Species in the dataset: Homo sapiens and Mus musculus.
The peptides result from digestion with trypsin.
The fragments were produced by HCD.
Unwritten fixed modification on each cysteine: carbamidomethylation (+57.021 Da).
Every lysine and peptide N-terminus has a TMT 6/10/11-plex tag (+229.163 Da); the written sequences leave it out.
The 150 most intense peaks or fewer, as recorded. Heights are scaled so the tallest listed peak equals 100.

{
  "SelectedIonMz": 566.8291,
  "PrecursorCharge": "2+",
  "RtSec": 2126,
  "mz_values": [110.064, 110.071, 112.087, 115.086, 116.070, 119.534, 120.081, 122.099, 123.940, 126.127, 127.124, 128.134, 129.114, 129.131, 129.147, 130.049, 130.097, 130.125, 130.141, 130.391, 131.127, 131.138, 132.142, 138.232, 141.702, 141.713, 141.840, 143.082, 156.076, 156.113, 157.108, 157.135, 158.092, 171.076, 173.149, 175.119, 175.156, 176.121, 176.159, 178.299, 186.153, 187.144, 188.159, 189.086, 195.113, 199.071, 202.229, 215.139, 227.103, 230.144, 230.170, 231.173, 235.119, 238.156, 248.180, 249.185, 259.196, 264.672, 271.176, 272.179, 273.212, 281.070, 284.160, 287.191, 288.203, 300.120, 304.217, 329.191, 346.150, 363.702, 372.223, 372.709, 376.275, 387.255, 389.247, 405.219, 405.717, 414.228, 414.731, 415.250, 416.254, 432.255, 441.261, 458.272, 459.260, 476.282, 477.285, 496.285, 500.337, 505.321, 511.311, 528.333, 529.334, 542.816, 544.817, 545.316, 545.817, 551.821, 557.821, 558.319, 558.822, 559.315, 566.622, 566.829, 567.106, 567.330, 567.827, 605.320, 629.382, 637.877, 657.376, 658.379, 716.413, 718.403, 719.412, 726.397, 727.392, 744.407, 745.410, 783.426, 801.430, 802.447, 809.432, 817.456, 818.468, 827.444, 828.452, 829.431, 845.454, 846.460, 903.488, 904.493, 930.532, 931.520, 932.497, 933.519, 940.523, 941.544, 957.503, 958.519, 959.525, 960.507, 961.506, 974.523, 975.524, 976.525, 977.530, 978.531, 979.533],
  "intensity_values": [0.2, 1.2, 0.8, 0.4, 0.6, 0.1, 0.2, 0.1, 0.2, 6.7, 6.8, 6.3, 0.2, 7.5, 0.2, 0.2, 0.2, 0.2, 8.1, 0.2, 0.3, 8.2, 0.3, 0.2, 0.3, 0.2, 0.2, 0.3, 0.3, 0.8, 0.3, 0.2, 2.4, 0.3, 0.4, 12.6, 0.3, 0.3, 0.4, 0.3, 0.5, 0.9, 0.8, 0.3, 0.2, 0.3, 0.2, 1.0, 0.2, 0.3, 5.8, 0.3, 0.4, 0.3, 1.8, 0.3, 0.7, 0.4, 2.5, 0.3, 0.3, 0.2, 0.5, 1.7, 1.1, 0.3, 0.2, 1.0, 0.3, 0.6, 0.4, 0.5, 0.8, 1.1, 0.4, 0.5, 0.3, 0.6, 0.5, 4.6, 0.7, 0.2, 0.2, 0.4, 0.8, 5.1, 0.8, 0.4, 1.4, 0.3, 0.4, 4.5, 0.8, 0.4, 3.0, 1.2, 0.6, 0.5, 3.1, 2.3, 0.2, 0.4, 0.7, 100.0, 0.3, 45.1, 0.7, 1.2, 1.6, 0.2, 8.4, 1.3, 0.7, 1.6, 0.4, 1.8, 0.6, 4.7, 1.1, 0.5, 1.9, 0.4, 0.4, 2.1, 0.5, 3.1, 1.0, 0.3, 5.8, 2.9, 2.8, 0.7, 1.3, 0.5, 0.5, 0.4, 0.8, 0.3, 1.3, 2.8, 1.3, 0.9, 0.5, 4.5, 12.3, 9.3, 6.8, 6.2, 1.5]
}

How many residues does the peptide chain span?
It has 8 residues.

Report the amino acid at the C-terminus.
R, arginine.

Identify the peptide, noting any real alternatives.
GQLESTLR [0.99]

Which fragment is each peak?
immonium R-NH3 at 112.087 | reporter at 126.127 | reporter at 127.124 | reporter at 128.134 | immonium R at 129.114 | reporter at 129.131 | reporter at 130.141 | reporter at 131.138 | reporter isotope at 132.142 | y1-H2O at 157.108 | y1-NH3 at 158.092 | internal-ST-H2O at 171.076 | y1 at 175.119 | y1 isotope at 176.121 | internal-TL-CO at 187.144 | internal-ST at 189.086 | internal-TL at 215.139 | whole tag at 230.170 | whole tag isotope at 231.173 | a1 at 259.196 | y2-NH3 at 271.176 | y2-NH3 isotope at 272.179 | b1 at 287.191 | y2 at 288.203 | y3-NH3 at 372.223 | a2 at 387.255 | y3 at 389.247 | b2 at 415.250 | b2 isotope at 416.254 | y4-H2O at 458.272 | y4-NH3 at 459.260 | y4 at 476.282 | y4 isotope at 477.285 | a3 at 500.337 | b3-NH3 at 511.311 | b3 at 528.333 | b3 isotope at 529.334 | precursor-H2O++ at 557.821 | precursor-H2O++ isotope at 558.319 | precursor-H2O++ 2nd isotope at 558.822 | precursor++ at 566.829 | precursor++ isotope at 567.330 | precursor++ 2nd isotope at 567.827 | y5 at 605.320 | a4 at 629.382 | b4 at 657.376 | b4 isotope at 658.379 | a5 at 716.413 | y6 at 718.403 | y6 isotope at 719.412 | b5-H2O at 726.397 | b5 at 744.407 | b5 isotope at 745.410 | a6 at 817.456 | b6-H2O at 827.444 | b6-H2O isotope at 828.452 | b6 at 845.454 | b6 isotope at 846.460 | b7-H2O at 940.523